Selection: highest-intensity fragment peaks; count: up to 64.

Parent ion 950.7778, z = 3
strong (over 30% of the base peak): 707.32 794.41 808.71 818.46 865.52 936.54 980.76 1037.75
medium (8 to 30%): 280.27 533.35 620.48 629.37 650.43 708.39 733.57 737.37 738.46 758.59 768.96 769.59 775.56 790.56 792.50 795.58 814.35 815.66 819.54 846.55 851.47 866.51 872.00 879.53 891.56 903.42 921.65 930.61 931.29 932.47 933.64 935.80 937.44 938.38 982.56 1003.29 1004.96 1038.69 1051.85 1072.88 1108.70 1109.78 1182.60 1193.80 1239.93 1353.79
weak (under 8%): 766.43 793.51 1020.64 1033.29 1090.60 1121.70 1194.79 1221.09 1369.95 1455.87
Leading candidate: EKLC[Carbamidomethyl]YVALDFENEMATAASSSSLE[Carbamidomethyl]K
How sure: tentative
Runners-up: EKLC[Carbamidomethyl]YVALDFENEMATAASSSSLEK[Carbamidomethyl] (doubtful)
Localization is not certain.
Fragment matches for the first candidate:
- y4, 533.35
- y5 or y12++, 620.48
- y6, 707.32
- y6 isotope, 708.39
- b6-H2O, 775.56
- y7, 794.41
- y7 isotope, 795.58
- b7-H2O, 846.55
- y8, 865.52
- y8 isotope, 866.51
- b14++, 872.00
- y9, 936.54
- y10, 1037.75
- y10 isotope, 1038.69
- b19++, 1072.88
- y11-H2O, 1090.60
- y11, 1108.70
- y11 isotope, 1109.78

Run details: The sample was taken from Mus musculus. Proteins were digested with trypsin. Run on LTQ Orbitrap Elite. MS2 resolution: low (0.5 m/z tolerance).